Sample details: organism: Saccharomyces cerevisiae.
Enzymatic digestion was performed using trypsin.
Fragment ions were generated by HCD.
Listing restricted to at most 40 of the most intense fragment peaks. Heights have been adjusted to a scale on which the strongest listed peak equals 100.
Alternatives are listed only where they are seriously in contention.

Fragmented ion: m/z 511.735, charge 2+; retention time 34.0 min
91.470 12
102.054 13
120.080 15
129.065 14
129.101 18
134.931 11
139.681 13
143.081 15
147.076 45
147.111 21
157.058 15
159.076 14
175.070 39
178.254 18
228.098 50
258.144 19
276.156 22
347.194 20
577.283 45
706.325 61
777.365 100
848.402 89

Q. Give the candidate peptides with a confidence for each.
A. SSAAETEAEK
Chance of being right: 0.99

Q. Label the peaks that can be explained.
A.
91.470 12 unknown
102.054 13 E immonium
120.080 15 unknown
129.065 14 unknown
129.101 18 y1-H2O
134.931 11 unknown
139.681 13 unknown
143.081 15 int. AA
147.076 45 a2
147.111 21 y1
157.058 15 unknown
159.076 14 int. SA
175.070 39 b2
178.254 18 unknown
228.098 50 b3-H2O
258.144 19 y2-H2O
276.156 22 y2
347.194 20 y3
577.283 45 y5
706.325 61 y6
777.365 100 y7
848.402 89 y8